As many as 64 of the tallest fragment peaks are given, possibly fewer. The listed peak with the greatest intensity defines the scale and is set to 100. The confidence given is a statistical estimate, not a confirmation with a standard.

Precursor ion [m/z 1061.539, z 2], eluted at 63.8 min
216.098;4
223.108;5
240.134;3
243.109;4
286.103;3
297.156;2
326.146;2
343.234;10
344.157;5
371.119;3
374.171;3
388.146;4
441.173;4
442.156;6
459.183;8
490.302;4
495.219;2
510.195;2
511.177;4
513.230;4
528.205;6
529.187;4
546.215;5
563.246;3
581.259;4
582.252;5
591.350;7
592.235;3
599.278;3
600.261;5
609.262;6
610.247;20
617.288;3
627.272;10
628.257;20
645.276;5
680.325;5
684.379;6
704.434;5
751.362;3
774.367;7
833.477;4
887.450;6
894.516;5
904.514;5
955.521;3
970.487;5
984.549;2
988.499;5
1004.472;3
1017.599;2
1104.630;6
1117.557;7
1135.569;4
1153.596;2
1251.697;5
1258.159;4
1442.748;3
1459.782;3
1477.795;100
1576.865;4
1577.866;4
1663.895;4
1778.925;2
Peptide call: AGNTDSVPEFSLAEITFPVK
Certainty: 99%
Other possibilities: none close
Mods: none; Elemental formula: C96H148N22O32; Calculated monoisotopic mass: 2121.0630 Da; Share of listed intensity explained: 63%; Backbone bonds with an ion: 14 of 19; From protein: Tyrosine--tRNA ligase (tyrS, P73141); Protein's organism: Synechocystis sp.; Precursor neutral mass: 2121.063 Da; Order taken from the database: A1-N3, P8-E9, P18-K20
Annotated peaks:
ion	m/z
y3	343.234
y4	490.302
y5	591.350
y6	704.434
y7	833.477
y8	904.514
y9	1017.599
y10	1104.630
y11	1251.697
y13	1477.795
y14	1576.865
y15	1663.895
y16	1778.925
b3	243.109
b4	344.157
b5	459.183
b6	546.215
y13-H2O	1459.782
y18-H2O 2+	988.499
b4-H2O	326.146
b5-H2O	441.173
b5-NH3	442.156
b6-H2O	528.205
b6-NH3	529.187
b7-H2O	627.272
b7-NH3	628.257
int NT	216.098
int PEF	374.171
int GNTD	388.146
y14 13C	1577.866

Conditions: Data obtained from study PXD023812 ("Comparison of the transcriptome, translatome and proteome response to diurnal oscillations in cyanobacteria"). Sample origin: Synechocystis sp. PCC 6803 substr. GT-I. Experimental condition: strain: PCC 6803 substrain GT-I; material: cells; medium: BG-11; setting: turbidostat photobioreactor, artificial day-night light regime, 7% CO2. The proteins had been digested by trypsin. Recorded with HCD fragmentation (instrument: Q Exactive HF).